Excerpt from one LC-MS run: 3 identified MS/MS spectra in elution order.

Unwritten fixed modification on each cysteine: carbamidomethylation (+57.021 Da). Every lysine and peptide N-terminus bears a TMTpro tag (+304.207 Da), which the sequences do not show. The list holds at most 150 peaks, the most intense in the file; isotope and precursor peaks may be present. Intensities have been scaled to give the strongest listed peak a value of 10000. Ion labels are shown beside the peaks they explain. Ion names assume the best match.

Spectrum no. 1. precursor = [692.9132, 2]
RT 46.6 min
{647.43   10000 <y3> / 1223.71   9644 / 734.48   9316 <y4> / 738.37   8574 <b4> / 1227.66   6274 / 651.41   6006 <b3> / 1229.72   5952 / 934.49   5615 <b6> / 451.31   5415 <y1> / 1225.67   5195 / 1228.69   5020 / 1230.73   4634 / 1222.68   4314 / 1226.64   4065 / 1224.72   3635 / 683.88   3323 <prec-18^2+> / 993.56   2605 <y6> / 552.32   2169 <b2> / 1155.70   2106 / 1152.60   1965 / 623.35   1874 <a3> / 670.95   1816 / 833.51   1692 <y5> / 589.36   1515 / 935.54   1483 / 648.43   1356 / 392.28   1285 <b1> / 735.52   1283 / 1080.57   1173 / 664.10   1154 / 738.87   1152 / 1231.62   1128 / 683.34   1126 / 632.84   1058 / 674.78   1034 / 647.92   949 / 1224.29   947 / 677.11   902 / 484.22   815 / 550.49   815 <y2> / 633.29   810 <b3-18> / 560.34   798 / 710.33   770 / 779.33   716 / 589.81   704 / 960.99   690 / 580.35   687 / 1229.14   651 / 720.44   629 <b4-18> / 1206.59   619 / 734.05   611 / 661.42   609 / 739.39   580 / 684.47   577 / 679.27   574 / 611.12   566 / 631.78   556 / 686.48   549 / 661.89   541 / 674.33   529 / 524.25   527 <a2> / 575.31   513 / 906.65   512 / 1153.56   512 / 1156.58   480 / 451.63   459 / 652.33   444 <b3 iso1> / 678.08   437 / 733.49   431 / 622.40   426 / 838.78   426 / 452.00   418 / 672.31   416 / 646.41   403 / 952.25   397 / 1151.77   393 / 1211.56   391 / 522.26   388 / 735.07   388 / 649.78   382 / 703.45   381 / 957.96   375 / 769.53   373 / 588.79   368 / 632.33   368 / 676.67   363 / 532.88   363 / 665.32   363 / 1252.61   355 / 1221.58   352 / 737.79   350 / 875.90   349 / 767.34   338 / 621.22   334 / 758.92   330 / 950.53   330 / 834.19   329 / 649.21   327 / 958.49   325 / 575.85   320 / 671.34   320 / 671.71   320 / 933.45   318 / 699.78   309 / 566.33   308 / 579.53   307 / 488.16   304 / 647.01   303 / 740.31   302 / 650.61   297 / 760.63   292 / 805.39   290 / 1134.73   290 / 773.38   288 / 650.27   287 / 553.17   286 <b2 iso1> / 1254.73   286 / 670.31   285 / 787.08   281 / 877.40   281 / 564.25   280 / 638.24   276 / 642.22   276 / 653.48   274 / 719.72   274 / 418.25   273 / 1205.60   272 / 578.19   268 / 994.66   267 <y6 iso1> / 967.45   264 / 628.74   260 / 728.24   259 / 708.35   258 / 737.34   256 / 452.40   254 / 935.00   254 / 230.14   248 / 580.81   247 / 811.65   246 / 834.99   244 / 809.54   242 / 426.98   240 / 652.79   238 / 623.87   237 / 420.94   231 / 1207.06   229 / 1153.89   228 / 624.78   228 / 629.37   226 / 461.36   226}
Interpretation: SCVSPVK (confidence 99%)
Mass error: +5.6 ppm | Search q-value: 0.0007

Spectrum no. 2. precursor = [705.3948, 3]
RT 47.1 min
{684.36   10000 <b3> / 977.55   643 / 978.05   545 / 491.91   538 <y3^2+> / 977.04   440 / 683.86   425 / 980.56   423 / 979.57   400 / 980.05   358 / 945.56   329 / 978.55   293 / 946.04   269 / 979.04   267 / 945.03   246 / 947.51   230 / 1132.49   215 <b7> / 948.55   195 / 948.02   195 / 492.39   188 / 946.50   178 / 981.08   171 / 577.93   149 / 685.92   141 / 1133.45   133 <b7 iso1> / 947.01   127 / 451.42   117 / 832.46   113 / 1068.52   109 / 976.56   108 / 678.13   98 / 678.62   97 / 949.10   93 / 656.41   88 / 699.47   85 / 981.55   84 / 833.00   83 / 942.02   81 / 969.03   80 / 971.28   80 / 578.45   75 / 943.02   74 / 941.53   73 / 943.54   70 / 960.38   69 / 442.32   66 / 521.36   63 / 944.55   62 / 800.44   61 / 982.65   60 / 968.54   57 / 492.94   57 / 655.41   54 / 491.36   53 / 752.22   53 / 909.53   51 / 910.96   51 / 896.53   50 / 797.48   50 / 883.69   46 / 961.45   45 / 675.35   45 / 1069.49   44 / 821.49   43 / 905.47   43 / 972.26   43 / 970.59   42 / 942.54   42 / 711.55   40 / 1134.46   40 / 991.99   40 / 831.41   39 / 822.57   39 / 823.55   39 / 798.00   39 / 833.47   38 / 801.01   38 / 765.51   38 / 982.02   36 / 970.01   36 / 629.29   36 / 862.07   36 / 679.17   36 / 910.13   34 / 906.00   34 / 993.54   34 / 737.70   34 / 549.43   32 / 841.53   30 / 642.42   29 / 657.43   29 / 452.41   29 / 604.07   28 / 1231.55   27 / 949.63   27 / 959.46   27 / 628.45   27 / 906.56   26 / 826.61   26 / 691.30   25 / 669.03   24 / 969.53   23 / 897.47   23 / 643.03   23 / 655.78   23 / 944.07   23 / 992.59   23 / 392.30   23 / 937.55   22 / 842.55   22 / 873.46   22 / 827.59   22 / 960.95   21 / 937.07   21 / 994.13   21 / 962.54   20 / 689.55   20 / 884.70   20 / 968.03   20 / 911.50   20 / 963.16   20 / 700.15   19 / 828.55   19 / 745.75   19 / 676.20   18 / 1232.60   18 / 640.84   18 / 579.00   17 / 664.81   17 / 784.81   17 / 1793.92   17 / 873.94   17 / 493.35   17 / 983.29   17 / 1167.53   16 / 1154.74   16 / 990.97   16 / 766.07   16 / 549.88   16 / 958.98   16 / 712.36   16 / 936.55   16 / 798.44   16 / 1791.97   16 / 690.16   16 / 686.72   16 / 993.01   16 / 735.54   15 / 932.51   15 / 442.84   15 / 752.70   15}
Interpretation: SEYM[+15.9949]EGDVKK (confidence 90%)
Mass error: +3.7 ppm | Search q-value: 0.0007 | Organism: Macaca mulatta

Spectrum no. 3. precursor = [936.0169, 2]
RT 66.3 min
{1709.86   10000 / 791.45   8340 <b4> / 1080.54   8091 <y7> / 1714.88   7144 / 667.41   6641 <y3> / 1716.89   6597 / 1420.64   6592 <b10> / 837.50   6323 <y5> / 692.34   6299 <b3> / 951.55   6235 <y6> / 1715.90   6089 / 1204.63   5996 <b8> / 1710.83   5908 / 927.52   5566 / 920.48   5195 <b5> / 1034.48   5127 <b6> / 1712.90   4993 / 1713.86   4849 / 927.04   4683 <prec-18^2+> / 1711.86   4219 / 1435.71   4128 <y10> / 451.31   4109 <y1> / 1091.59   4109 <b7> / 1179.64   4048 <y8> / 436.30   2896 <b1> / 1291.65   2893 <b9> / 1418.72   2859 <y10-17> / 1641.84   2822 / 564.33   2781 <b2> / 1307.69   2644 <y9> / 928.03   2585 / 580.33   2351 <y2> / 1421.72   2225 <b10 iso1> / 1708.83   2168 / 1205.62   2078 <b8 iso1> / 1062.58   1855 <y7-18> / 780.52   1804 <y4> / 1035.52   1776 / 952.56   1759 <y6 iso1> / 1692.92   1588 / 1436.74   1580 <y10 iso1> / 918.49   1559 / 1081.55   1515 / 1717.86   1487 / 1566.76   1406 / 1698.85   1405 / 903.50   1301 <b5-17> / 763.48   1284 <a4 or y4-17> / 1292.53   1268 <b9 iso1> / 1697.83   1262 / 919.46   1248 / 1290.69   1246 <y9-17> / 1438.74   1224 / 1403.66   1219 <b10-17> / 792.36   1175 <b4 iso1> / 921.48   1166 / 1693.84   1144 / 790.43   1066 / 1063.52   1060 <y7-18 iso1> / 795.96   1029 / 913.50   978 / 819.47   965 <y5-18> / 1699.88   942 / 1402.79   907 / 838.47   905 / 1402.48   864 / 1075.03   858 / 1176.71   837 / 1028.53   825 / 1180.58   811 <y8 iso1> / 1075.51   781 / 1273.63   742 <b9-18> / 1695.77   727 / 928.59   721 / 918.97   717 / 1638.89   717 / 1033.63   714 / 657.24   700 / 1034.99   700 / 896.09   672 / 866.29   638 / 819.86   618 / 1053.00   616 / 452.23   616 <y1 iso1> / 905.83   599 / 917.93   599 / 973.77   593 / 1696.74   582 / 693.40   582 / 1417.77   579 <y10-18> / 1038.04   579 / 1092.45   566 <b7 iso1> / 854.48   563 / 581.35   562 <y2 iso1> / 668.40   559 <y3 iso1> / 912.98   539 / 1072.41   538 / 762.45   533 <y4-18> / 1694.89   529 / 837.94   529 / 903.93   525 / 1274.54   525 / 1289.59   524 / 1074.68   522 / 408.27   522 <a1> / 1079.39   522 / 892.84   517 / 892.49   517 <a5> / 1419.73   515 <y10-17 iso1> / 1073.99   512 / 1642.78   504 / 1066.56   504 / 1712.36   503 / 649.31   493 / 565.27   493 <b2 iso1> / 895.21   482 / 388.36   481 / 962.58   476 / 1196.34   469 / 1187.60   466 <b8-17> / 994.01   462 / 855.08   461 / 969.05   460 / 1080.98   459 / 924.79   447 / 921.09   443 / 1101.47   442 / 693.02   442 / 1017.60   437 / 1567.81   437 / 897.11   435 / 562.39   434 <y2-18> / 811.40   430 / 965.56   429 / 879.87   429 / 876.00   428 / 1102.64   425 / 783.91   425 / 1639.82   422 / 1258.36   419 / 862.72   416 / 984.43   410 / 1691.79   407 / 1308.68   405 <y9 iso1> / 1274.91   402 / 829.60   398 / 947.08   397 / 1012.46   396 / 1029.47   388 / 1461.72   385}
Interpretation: MQQVENGLSEK (confidence 99%)
Mass error: +4.1 ppm | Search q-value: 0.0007

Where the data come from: Sample organism: Macaca mulatta. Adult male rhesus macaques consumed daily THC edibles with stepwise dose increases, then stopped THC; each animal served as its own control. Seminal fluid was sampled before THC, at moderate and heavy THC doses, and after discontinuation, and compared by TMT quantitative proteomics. Sample conditions: run type: fraction series; material: seminal fluid; mixed conditions: pre-THC, moderate THC, heavy THC and post-discontinuation samples plus pooled reference. Proteolysis was carried out with trypsin. The mass spectrometer was Orbitrap Fusion. The fragment scans are low resolution (about ±0.5 m/z).